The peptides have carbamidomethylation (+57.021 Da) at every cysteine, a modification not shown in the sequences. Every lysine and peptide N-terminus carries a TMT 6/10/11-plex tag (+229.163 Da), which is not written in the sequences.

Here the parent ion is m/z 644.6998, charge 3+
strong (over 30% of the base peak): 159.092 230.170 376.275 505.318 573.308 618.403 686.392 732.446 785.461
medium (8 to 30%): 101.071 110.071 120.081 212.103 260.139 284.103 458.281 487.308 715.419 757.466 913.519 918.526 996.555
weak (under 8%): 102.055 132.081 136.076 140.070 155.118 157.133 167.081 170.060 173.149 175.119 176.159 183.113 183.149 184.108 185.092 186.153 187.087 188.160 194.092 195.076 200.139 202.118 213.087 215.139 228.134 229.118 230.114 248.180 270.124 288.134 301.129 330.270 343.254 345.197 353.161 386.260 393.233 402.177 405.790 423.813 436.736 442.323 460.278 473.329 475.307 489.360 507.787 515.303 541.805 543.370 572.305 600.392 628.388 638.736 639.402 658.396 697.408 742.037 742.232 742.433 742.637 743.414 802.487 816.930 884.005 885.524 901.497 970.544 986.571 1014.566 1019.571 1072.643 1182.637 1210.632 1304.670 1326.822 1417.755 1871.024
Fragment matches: 376.275 is y(1) +K; 505.318 is y(2) +E; 618.403 is y(3) +L; 732.446 is y(4) +N; 918.526 is y(5) +W; 1019.571 is y(6) +T; 345.197 is b(1) +D; 458.281 is b(2) +L; 573.308 is b(3) +D; 686.392 is b(4) +L; 785.461 is b(5) +V; 913.519 is b(6) +Q; 1014.566 is b(7) +T; 487.308 is y(2)-H2O; 600.392 is y(3)-H2O; 715.419 is y(4)-NH3; 901.497 is y(5)-NH3; 996.555 is b(7)-H2O; 1182.637 is b(8)-H2O; 658.396 is a(4); 757.466 is a(5); 885.524 is a(6); 986.571 is a(7); 200.139 is VQ-CO internal; 202.118 is QT-CO internal; 212.103 is QT-H2O internal; 228.134 is VQ internal; 229.118 is LD internal; 230.114 is QT internal; 260.139 is TW-CO internal; 270.124 is TW-H2O internal; 288.134 is TW internal; 301.129 is WN internal; 402.177 is TWN internal; 101.071 is immonium Q; 102.055 is immonium E; 159.092 is immonium W; 230.170 is cleaved tag
First choice: DLDLVQTWNLEK (near certain)
Modified residues: only the fixed ones; Explained intensity: 80%; Backbone bonds with an ion: 11 of 11; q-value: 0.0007; From protein: Microtubule-actin cross-linking factor 1, isoforms 1/2/3/4/5 (MACF1, Q9UPN3); Protein positions: 966-977; Protein's organism: Homo sapiens; Order not shown by the fragments: none

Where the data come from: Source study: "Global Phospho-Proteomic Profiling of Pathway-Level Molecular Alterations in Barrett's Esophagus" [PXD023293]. Taxon: Homo sapiens. Protease: trypsin. Recorded on Q Exactive HF-X. Note that fragments of known charge are reported as if singly charged.